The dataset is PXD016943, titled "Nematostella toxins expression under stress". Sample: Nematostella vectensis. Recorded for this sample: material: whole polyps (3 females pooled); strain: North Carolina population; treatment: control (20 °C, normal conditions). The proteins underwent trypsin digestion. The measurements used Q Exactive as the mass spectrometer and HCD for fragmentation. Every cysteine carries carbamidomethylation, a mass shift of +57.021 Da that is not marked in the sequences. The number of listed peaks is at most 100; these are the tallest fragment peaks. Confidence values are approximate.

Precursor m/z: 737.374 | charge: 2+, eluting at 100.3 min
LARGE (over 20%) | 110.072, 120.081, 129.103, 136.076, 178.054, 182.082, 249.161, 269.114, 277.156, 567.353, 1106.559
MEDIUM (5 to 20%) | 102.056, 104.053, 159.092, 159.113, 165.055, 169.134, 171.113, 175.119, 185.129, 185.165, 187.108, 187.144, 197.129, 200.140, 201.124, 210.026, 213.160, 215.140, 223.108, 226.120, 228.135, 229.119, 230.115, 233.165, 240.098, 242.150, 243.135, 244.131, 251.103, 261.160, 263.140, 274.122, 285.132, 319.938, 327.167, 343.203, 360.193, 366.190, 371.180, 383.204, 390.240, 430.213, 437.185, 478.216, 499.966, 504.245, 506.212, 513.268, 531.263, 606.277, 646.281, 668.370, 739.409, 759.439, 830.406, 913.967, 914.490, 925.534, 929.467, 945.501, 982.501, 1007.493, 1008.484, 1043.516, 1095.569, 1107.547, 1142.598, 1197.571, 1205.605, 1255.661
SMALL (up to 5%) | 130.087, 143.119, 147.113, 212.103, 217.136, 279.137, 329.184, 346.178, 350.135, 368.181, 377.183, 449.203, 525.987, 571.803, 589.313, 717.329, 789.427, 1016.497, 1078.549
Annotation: y1 +Y = 182.082, y2 +S = 269.114, y3 +V = 368.181, y11 = 1197.571, b2 +LY = 277.156, b3 +L = 390.240, b9 = 1007.493, b9^2 = 504.245, b10 +V = 1106.559, b11 +V = 1205.605, y2-18 = 251.103, a2 = 249.161, immonium M = 104.053, immonium Y = 136.076
What it could be: {"LYLADKDMGVVSY": "99%"}
Bond coverage: 6 of 12; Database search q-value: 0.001; Organism: Nematostella vectensis; Neutral mass: 1472.733 Da; Order not shown by the fragments: L1-Y2, A4-G9